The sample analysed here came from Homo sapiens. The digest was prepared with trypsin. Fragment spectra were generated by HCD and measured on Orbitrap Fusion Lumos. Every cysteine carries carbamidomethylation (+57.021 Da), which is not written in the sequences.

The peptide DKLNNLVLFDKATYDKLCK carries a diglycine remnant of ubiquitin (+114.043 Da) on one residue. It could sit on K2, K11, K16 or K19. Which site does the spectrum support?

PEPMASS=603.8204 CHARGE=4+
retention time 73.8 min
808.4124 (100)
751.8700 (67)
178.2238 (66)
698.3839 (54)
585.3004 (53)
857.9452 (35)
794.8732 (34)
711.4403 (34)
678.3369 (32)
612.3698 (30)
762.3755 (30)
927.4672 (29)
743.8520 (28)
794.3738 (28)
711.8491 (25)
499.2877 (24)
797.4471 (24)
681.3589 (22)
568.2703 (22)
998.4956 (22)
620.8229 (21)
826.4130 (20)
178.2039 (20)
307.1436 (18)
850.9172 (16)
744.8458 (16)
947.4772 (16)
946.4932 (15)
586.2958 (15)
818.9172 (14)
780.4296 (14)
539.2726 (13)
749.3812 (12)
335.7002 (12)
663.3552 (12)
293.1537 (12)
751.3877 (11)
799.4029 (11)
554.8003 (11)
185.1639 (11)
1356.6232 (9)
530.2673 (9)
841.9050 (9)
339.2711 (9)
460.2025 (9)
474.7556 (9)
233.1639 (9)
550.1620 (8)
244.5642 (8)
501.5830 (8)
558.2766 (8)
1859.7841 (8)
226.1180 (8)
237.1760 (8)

Modification site K11, peptide DKLNNLVLFDK[GG]ATYDKLCK. K11 fits y(6) at 826.4130, y(7) at 927.4672 and y(8) at 998.4956; the alternative, K16, fails to. The modification must be on K11, not on K19, to fit y(6) at 826.4130, y(7) at 927.4672 and y(8) at 998.4956. b(6) at 698.3839, y(11)²⁺ at 751.8700 and y(13)²⁺ at 857.9452: consistent with K11, not with K2.

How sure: 99%
Identified fragments: 226.1180 b(2)-H2O | 293.1537 b(5)²⁺ | 307.1436 y(2) | 501.5830 y(11)³⁺ | 539.2726 y(12)³⁺ | 568.2703 b(5)-NH3 | 585.3004 b(5) | 620.8229 y(9)²⁺ | 663.3552 y(5) | 678.3369 y(10)²⁺ | 681.3589 b(6)-NH3 | 698.3839 b(6) | 751.8700 y(11)²⁺ | 780.4296 b(7)-NH3 | 797.4471 b(7) | 799.4029 y(12)-H2O²⁺ | 808.4124 y(12)²⁺ | 826.4130 y(6) | 857.9452 y(13)²⁺ | 927.4672 y(7) | 998.4956 y(8)